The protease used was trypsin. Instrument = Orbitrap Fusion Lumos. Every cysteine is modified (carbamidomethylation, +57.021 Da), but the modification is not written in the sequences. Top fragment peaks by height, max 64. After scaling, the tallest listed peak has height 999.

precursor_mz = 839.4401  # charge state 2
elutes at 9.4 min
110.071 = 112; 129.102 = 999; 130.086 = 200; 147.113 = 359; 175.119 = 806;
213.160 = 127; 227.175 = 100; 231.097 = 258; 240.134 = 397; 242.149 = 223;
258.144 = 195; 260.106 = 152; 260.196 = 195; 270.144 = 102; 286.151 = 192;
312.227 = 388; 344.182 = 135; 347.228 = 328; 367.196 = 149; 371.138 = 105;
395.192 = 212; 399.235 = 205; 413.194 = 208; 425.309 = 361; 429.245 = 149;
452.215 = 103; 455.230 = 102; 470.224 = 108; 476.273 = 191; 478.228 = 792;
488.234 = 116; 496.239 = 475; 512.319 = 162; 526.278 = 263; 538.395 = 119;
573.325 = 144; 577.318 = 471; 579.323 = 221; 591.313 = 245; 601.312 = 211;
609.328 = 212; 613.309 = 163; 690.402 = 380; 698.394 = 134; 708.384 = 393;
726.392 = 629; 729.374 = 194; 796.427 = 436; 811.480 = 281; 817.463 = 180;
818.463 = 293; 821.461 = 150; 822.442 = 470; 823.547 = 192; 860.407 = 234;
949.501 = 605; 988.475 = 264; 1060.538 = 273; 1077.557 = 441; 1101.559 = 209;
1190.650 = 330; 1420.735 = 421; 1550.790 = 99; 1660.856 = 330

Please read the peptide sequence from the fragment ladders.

A precursor at m/z 839.4401 with charge 2+ means a neutral mass of 1676.866 Da.

Stepping through the y ions from the C-terminus, beginning from water plus a proton (19.018):
y1 147.113: +128.095 = K
y2 260.196: +113.083 = L/I
y3 347.228: +87.032 = S
y4 476.273: +129.045 = E
y5 577.318: +101.045 = T
y6 690.402: +113.084 = L/I
y7 818.463: +128.061 = Q
y8 949.501: +131.038 = M
y9 1077.557: +128.056 = Q
y10 1190.650: +113.093 = L/I
y12 1420.735: +230.085 = a gap consistent with E + T
From the last y ion up to MH+: 257.14 = a gap consistent with E + K, or R + T

b ions read from the N-terminal end; the starting point is a proton (1.007):
b2 258.144: +257.137 = a gap consistent with E + K, or R + T
b4 488.234: +230.090 = a gap consistent with E + T, or M + V
b5 601.312: +113.078 = L/I
b6 729.374: +128.062 = Q
b8 988.475: +259.101 = a gap consistent with C(+57.02) + V, or M + Q
b9 1101.559: +113.084 = L/I

Putting the steps together: {257.137}{230.090}LQMQLTESLK. This is not a full sequence. Each L may be isoleucine.

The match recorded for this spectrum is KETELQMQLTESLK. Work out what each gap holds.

257.137 = KE (calculated 257.138)
230.090 = TE (calculated 230.090)
Calculated mass 1676.865 Da; observed 1676.866 Da.

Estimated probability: 99%
Matched peaks: {"y1-H2O": 129.102, "y1-NH3": 130.086, "y1": 147.113, "b2-H2O": 240.134, "b2": 258.144, "y2": 260.196, "internal-TEL": 344.182, "y3": 347.228, "b4-H2O": 470.224, "y4": 476.273, "b4": 488.234, "a5": 573.325, "y5": 577.318, "b5": 601.312, "y6": 690.402, "b6": 729.374, "y7": 818.463, "y8": 949.501, "b8": 988.475, "y9-NH3": 1060.538, "y9": 1077.557, "b9": 1101.559, "y10": 1190.650, "y12": 1420.735}